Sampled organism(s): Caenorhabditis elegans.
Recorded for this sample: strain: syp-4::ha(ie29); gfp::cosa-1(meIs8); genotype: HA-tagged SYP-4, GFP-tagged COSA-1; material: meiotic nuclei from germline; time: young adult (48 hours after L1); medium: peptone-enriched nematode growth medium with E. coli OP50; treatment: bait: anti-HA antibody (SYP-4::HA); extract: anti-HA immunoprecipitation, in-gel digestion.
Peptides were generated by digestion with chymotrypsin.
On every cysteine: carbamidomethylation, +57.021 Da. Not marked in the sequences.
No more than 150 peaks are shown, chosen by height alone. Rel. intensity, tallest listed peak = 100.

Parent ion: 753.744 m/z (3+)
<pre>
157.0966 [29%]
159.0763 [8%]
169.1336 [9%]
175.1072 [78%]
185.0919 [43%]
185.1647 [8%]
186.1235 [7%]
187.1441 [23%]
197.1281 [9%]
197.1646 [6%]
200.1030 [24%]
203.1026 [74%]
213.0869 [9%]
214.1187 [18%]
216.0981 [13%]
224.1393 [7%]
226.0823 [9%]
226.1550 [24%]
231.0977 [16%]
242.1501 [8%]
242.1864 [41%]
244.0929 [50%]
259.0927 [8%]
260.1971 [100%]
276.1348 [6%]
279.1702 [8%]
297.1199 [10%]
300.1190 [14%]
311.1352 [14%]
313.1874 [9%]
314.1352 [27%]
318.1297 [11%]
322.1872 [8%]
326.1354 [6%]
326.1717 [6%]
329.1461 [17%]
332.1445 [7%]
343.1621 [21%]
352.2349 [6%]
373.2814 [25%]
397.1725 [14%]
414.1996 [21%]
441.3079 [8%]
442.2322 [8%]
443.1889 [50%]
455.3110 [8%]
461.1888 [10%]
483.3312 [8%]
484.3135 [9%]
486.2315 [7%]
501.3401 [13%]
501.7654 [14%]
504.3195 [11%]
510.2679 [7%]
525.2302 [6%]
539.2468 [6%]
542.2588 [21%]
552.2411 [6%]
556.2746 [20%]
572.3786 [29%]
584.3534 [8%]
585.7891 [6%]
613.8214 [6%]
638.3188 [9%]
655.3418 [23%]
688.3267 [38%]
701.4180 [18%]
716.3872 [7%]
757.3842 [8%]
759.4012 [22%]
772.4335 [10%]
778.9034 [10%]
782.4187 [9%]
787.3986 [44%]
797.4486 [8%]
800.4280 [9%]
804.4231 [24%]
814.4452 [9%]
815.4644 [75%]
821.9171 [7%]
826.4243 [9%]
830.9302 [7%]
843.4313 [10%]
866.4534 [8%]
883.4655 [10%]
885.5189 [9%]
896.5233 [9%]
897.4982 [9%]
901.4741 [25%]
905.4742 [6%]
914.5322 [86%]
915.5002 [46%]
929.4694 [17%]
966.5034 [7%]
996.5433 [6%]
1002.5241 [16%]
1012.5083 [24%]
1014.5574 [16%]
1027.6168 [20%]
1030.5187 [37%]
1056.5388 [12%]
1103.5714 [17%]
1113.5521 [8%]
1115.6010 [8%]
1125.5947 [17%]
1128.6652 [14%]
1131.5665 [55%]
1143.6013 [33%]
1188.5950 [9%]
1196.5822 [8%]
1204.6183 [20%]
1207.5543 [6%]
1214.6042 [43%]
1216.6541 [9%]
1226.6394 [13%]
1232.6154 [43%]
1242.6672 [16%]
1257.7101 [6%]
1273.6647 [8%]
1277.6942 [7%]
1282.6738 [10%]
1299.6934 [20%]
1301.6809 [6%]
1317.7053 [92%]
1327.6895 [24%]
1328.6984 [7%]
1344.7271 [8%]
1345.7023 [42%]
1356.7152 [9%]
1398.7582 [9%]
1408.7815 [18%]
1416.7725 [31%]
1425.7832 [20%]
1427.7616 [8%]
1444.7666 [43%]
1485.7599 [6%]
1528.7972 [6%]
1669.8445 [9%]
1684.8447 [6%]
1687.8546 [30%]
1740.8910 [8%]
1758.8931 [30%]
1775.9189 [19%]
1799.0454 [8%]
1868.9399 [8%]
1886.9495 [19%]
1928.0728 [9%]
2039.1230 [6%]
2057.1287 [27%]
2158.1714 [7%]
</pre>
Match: TTEEARVKSETIVNEAQIKL [99%]
Modified residues: none | Explained intensity: 66% | Cleavages seen: 16 of 19 | Source protein: Small ribosomal subunit protein mS31 (mrps-31, Q09261) | Residues: 146-165 | Taxon: Caenorhabditis elegans | Observed mass: 2258.210 Da
Matched peaks: [(260.1971, "y2"), (373.2814, "y3"), (187.1441, "y3(2+)"), (501.3401, "y4"), (572.3786, "y5"), (701.4180, "y6"), (815.4644, "y7"), (914.5322, "y8"), (1027.6168, "y9"), (1128.6652, "y10"), (1257.7101, "y11"), (1799.0454, "y16"), (1928.0728, "y17"), (2057.1287, "y18"), (2158.1714, "y19"), (203.1026, "b2"), (332.1445, "b3"), (461.1888, "b4"), (688.3267, "b6"), (787.3986, "b7"), (1002.5241, "b9"), (501.7654, "b9(2+)"), (1131.5665, "b10"), (1232.6154, "b11"), (1345.7023, "b12"), (1444.7666, "b13"), (1687.8546, "b15"), (1758.8931, "b16"), (1886.9495, "b17"), (242.1864, "y2-18"), (483.3312, "y4-18"), (484.3135, "y4-17"), (797.4486, "y7-18"), (896.5233, "y8-18"), (897.4982, "y8-17"), (2039.1230, "y18-18"), (185.0919, "b2-18"), (314.1352, "b3-18"), (1113.5521, "b10-18"), (1214.6042, "b11-18"), (1327.6895, "b12-18"), (1669.8445, "b15-18"), (1740.8910, "b16-18"), (1868.9399, "b17-18"), (175.1072, "a2"), (759.4012, "a7"), (1103.5714, "a10"), (1204.6183, "a11"), (1317.7053, "a12"), (1416.7725, "a13"), (186.1235, "internal VN-28"), (200.1030, "internal AQ"), (213.0869, "internal TE-18"), (214.1187, "internal VN"), (216.0981, "internal NE-28"), (226.0823, "internal NE-18"), (231.0977, "internal TE"), (242.1501, "internal QI"), (244.0929, "internal NE"), (259.0927, "internal EE"), (300.1190, "internal SET-18"), (311.1352, "internal EAQ-18"), (313.1874, "internal AQI"), (318.1297, "internal SET"), (329.1461, "internal EAQ"), (343.1621, "internal VNE"), (414.1996, "internal VNEA"), (442.2322, "internal EAQI"), (443.1889, "internal NEAQ"), (455.3110, "internal ARVK"), (486.2315, "internal EEAR"), (1328.6984, "b12-18 13C")]